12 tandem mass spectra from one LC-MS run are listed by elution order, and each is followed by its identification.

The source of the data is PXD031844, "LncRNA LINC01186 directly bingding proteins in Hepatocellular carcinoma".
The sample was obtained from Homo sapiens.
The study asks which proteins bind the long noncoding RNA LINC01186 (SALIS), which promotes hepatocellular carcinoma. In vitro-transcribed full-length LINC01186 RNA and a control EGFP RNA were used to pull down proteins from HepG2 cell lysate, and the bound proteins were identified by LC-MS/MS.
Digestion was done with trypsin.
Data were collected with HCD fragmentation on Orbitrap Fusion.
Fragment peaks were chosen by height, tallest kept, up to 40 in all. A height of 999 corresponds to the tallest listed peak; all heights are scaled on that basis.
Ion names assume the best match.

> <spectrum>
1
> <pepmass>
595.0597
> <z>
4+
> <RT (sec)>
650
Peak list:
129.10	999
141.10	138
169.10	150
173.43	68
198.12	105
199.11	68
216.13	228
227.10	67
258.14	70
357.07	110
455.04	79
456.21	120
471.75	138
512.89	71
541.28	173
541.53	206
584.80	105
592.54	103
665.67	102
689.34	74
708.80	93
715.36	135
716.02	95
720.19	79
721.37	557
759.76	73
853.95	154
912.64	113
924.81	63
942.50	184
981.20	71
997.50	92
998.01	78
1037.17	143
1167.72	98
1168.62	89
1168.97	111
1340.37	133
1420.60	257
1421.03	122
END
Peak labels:
- y1-H2O, 129.10
- b2-H2O, 198.12
- b2-NH3, 199.11
- b2, 216.13
- y2-NH3, 258.14
- internal-PATGE, 456.21
- y8 2+, 471.75
- y20 4+, 541.28
- y20 4+ M+1, 541.53
- y10 2+, 584.80
- y20 3+, 721.37
- y15 2+, 853.95
- y8, 942.50
- y18 2+, 997.50
Peptide: SKPATGEPQKGQPEPAKDQQQK
Posterior probability: 0.90
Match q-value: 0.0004 | Protein: RNA-binding protein 28 (RBM28, Q9NW13) | Residues whose order the peaks leave open: S1-K2, P3-A4, T5-E7, P8-Q12, P13-E14, P15-K22

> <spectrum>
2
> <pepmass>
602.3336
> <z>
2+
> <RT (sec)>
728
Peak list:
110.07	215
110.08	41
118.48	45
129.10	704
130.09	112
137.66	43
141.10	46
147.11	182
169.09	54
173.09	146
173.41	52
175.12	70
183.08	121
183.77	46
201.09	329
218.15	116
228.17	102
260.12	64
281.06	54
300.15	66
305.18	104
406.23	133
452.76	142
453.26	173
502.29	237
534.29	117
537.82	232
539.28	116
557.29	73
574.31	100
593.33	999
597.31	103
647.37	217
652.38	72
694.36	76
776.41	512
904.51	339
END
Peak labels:
- y1-H2O, 129.10
- y1-NH3, 130.09
- y1, 147.11
- a2, 173.09
- b2-H2O, 183.08
- b2, 201.09
- y2, 218.15
- internal-VK, 228.17
- b3, 300.15
- y3, 305.18
- y4, 406.23
- y8 2+, 452.76
- y9 2+, 502.29
- y5, 534.29
- b5-H2O, 539.28
- b5, 557.29
- p-H2O 2+, 593.33
- y6, 647.37
- y7, 776.41
- y8, 904.51
Peptide: EAVKEIQTSAK
Posterior probability: 0.99
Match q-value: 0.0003 | Protein: Cytoskeleton-associated protein 4 (CKAP4, Q07065) | Residues whose order the peaks leave open: E1-A2

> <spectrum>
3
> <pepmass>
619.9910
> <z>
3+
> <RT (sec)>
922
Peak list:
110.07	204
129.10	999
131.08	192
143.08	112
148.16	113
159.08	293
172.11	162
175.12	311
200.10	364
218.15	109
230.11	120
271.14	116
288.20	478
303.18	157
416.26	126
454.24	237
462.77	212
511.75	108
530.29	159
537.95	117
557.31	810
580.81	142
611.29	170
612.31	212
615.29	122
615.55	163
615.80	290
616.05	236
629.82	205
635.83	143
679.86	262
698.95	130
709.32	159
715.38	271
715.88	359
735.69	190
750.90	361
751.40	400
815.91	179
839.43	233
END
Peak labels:
- a2, 131.08
- b2, 159.08
- y1, 175.12
- internal-AAG, 200.10
- b3, 230.11
- internal-AAQ, 271.14
- y2, 288.20
- y3, 416.26
- y12-NH3 2+, 635.83
- y13 2+, 679.86
- y14 2+, 715.38
- y14 2+ M+1, 715.88
- y15 2+, 750.90
- y15 2+ M+1, 751.40
Peptide: SAAQAAAQTNSNAAGKQLR
Posterior probability: 0.90
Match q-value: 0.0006 | Protein: SERPINE1 mRNA-binding protein 1 (SERBP1, Q8NC51) | Residues whose order the peaks leave open: S1-A2, A7-K16

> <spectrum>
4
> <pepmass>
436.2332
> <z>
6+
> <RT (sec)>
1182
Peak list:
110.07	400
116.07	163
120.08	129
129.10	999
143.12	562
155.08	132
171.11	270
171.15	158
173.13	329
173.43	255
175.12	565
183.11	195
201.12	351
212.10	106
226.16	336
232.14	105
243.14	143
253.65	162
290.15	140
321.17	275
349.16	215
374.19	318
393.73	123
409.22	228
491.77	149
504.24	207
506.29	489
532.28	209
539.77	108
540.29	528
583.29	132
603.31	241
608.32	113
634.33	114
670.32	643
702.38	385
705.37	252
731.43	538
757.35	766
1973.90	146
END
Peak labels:
- immonium H, 110.07
- y1, 175.12
- internal-PGG, 212.10
- b3, 243.14
- y4 2+, 253.65
- internal-PGGH, 349.16
- b4, 374.19
- y9 2+, 491.77
- y4, 506.29
- b13 2+, 539.77
- y10 2+, 540.29
- y12 2+, 634.33
- y6, 731.43
Peptide: GGKMPGGPKPGGGPGLSTPGGHPKPPHR
Posterior probability: 0.90
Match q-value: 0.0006 | Protein: Splicing factor, proline- and glutamine-rich (SFPQ, P23246) | Residues whose order the peaks leave open: G1-K3, P5-G13, P14-L16, S17-T18, G20-H22, P23-K24, P25-H27

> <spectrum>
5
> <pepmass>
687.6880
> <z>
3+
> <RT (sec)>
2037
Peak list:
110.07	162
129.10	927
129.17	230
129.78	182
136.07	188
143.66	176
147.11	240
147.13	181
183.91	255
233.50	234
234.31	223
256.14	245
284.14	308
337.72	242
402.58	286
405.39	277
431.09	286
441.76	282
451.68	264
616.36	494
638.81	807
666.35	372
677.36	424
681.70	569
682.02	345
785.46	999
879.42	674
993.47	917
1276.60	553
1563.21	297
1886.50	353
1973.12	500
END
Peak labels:
- internal-PW-CO, 256.14
- internal-PW, 284.14
- b8 2+, 441.76
- y11 2+, 638.81
- y6, 677.36
- p-NH3 3+, 682.02
- b7, 785.46
- y8, 879.42
- y9, 993.47
- y11, 1276.60
Peptide: RKTGTLQPWNSDSTLNSR
Posterior probability: 0.90
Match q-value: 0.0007 | Protein: Rac GTPase-activating protein 1 (RACGAP1, Q9H0H5) | Residues whose order the peaks leave open: R1-Q7, S11-D12, S13-R18

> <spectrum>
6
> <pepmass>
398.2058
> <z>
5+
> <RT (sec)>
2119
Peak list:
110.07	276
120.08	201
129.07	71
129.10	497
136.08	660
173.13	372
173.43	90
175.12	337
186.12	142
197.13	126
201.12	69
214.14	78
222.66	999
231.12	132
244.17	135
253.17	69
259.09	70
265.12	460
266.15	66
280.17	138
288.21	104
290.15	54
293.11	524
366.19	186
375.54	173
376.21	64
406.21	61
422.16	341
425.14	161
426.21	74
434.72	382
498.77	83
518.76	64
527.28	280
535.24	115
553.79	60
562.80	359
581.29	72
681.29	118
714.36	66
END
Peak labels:
- immonium H, 110.07
- internal-AG, 129.07
- immonium Y, 136.08
- internal-SL-CO, 173.13
- y1, 175.12
- internal-GK, 186.12
- internal-SL, 201.12
- y3-NH3 2+, 214.14
- y3 2+, 222.66
- internal-EE, 259.09
- a2, 265.12
- y4 2+, 280.17
- y7 3+, 290.15
- b2, 293.11
- y6 2+, 366.19
- y10 3+, 375.54
- b3, 422.16
- internal-HGDD, 425.14
- y7-NH3 2+, 426.21
- y7 2+, 434.72
- y8 2+, 498.77
- y9 2+, 527.28
- b4, 535.24
- y10 2+, 562.80
- y6-NH3, 714.36
Peptide: YEELQSLAGKHGDDLRR
Posterior probability: 0.99
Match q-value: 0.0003 | Protein: Keratin, type II cytoskeletal 8 (KRT8, P05787) | Residues whose order the peaks leave open: Y1-E2, Q5-L7, G12-D13, L15-R16

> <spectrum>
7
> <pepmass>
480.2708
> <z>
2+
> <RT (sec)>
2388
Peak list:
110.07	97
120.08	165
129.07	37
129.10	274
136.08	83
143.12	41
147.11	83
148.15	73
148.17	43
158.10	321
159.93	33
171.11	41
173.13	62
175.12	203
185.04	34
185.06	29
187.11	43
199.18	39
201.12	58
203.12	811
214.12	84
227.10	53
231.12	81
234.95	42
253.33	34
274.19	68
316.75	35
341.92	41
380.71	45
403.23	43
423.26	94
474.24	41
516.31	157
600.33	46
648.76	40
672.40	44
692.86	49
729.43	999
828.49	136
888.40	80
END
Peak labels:
- y1, 175.12
- a2, 203.12
- internal-VGG, 214.12
- b2, 231.12
- y3, 403.23
- y4, 516.31
- y6, 672.40
- y7, 729.43
- y8, 828.49
Peptide: MVGGVLVER
Posterior probability: 0.99
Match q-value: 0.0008 | Protein: Prefoldin subunit 2 (PFDN2, Q9UHV9) | Residues whose order the peaks leave open: G4-V5, V7-E8

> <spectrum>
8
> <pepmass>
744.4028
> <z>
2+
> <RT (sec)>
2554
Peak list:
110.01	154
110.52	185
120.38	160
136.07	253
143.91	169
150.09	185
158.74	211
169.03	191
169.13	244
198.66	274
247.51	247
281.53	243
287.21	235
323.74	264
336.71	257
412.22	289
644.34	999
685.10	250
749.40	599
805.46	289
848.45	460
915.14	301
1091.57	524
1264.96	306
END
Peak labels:
- y12 2+, 644.34
- y7, 749.40
- y8, 848.45
- y10, 1091.57
Peptide: LSPVGWVSSSQGKR
Posterior probability: 0.90
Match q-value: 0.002 | Protein: Cdc42 effector protein 1 (CDC42EP1, Q00587) | Residues whose order the peaks leave open: L1-S2, P3-V4, G5-W6, S8-R14

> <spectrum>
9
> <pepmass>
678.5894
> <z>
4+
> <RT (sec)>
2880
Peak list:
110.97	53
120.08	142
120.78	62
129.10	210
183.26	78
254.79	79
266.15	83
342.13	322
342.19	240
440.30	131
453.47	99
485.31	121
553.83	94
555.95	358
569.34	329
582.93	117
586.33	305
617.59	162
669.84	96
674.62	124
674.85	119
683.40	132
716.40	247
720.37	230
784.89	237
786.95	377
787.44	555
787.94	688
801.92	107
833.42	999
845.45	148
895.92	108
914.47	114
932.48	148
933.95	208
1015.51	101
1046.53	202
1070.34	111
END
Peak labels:
- immonium F, 120.08
- y6 2+, 342.19
- b4, 440.30
- y15 3+, 555.95
- b5, 569.34
- y5, 586.33
- b6, 716.40
- y13 2+, 720.37
- y14 2+, 784.89
- y15 2+, 833.42
- b7, 845.45
- b8-H2O, 914.47
- b8, 932.48
- y17 2+, 933.95
- b9, 1046.53
Peptide: RALVEFESNPEETREPGSPPSVQR
Posterior probability: 0.90
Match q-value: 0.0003 | Protein: Coiled-coil domain-containing protein 86 (CCDC86, Q9H6F5) | Residues whose order the peaks leave open: R1-V4, E12-S18, P20-R24

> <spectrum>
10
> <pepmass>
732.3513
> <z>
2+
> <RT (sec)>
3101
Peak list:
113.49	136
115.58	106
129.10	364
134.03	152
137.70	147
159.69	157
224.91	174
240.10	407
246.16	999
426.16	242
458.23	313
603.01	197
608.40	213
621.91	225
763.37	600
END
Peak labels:
- b2, 240.10
- y2, 246.16
- b4, 426.16
- y4, 458.23
- y7, 763.37
Peptide: [-17.0265]-QQEGFKGTFPDAR
Posterior probability: 0.90
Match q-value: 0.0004 | Protein: Non-POU domain-containing octamer-binding protein (NONO, Q15233) | Residues whose order the peaks leave open: Q1-Q2, E3-G4, F5-K6, G7-F9, P10-D11, A12-R13

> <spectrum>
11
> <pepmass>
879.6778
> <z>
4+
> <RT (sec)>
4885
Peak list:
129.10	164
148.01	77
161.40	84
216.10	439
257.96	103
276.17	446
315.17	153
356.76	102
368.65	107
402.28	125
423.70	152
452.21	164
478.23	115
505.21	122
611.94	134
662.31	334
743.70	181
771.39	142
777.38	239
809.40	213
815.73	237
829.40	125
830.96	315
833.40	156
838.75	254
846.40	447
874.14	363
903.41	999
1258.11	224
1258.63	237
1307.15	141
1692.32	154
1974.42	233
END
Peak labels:
- b2, 216.10
- y2, 276.17
- b3, 315.17
- y8 2+, 423.70
- y9 2+, 452.21
- y4, 478.23
- y6, 662.31
- b22 3+, 838.75
- y8, 846.40
- y9, 903.41
- b23 2+, 1307.15
Peptide: SQVIEKFEALDIEKAEHMETNAVGPSPSSDTR
Posterior probability: 0.90
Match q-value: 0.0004 | Protein: Myosin phosphatase Rho-interacting protein (MPRIP, Q6WCQ1) | Residues whose order the peaks leave open: S1-Q2, I4-A22, P25-S26, P27-S28, S29-D30, T31-R32

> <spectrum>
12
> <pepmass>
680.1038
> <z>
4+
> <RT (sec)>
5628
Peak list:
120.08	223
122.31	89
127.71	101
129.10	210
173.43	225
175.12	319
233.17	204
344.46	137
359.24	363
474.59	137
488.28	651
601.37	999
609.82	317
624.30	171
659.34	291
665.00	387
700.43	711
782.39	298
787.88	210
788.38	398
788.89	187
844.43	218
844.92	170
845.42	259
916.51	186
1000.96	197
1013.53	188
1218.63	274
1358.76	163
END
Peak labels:
- b2 2+, 129.10
- y1, 175.12
- y3, 359.24
- y4, 488.28
- y5, 601.37
- b10 2+, 609.82
- y6, 700.43
- b14 2+, 787.88
- b14 2+ M+1, 788.38
- b15 2+, 844.43
- y8, 916.51
- b18-NH3 2+, 1000.96
- y9-NH3, 1013.53
- b10, 1218.63
Peptide: KKEQWYAGINPSDGINSEVLEAIR
Posterior probability: 0.90
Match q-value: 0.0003 | Protein: Mitotic interactor and substrate of PLK1 (MISP, Q8IVT2) | Residues whose order the peaks leave open: E3-N10, P11-G14, S17-E18, A22-I23